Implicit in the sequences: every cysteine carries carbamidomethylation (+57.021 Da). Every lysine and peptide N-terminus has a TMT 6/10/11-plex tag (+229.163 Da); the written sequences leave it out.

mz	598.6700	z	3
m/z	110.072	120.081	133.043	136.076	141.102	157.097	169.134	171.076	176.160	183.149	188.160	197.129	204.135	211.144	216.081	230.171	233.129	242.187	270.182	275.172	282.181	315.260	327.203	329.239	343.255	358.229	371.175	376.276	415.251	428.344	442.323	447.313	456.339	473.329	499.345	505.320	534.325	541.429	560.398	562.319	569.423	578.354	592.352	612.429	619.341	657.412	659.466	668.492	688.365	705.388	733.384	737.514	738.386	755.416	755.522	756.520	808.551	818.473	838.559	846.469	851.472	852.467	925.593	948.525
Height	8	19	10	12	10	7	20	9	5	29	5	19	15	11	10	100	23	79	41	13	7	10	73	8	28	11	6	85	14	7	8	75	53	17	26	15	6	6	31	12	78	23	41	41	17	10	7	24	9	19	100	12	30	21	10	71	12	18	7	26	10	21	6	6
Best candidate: QGFGNLPICMAK (confidence 99%)
Mods: only the fixed ones
Elemental formula: C74[13C]8H134N18[15N]2O20S2
Theoretical neutral mass: 1792.9734 Da
Intensity explained: 38%
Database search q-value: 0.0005
Neutral mass: 1792.988 Da
Annotation: 120.081 is imm F, 133.043 is imm C(cam), 230.171 is intact tag, 358.229 is b1, 371.175 is internal PIC, 376.276 is y1, 415.251 is b2, 447.313 is y2, 534.325 is a3, 562.319 is b3, 578.354 is y3, 619.341 is b4, 705.388 is a5, 733.384 is b5, 738.386 is y4, 818.473 is a6, 846.469 is b6, 851.472 is y5, 948.525 is y6
Looks chimeric with: LLIVSTSPYSEK, charge 3, m/z 599.03; its peaks: 456.339 is b2, 505.320 is y2, 569.423 is b3, 592.352 is y3, 668.492 is b4, 755.416 is y4, 755.522 is b5, 852.467 is y5

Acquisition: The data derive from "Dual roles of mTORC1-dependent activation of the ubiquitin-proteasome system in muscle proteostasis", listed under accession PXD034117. The biological source of the sample is Mus musculus. Conditions of this sample: material: skeletal muscle. Proteolytic enzyme: trypsin. Run on Q Exactive HF.